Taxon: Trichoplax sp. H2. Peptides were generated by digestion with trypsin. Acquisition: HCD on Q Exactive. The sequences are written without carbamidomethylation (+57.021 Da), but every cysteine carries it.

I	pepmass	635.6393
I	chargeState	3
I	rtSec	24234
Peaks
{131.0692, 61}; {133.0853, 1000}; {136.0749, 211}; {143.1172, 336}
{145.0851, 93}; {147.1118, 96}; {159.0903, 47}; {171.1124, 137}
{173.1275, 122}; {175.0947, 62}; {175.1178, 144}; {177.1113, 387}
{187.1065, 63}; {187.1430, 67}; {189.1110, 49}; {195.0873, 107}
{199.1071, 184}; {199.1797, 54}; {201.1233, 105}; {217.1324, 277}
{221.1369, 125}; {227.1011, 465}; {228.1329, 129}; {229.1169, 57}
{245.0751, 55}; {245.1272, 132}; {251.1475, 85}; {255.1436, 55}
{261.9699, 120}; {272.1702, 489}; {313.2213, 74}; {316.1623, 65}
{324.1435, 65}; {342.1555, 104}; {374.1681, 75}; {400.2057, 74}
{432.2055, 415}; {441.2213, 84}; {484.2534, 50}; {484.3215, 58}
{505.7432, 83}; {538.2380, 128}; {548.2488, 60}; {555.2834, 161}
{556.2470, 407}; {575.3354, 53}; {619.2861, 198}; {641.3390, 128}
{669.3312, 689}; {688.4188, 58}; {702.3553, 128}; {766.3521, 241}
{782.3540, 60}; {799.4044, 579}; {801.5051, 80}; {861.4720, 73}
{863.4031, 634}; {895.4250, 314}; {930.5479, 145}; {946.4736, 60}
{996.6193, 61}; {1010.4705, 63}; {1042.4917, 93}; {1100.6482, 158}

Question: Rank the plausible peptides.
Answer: HGFVDIPEFPFAM[Oxidation]EPR
Posterior probability: 0.99

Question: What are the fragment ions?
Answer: 175.1178 (y1), 272.1702 (y2), 548.2488 (y4), 619.2861 (y5), 766.3521 (y6), 863.4031 (y7), 432.2055 (y7^2), 1010.4705 (y8), 505.7432 (y8^2), 195.0873 (b2), 342.1555 (b3), 441.2213 (b4), 556.2470 (b5), 669.3312 (b6), 895.4250 (b8), 1042.4917 (b9), 255.1436 (y2-NH3), 555.2834 (y5-CH4SO), 702.3553 (y6-CH4SO), 799.4044 (y7-CH4SO), 400.2057 (y7-CH4SO^2), 946.4736 (y8-CH4SO), 324.1435 (b3-H2O), 538.2380 (b5-H2O), 641.3390 (a6), 316.1623 (internal PFA), 374.1681 (internal PEF)

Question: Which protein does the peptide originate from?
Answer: Hcy-binding domain-containing protein (TRIADDRAFT_63717, B3RR63, Trichoplax adhaerens), residues 249 to 264.

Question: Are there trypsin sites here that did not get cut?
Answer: Missed cleavages: none.

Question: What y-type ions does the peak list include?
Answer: y1, y2, y4, y5, y6, y7 and y8.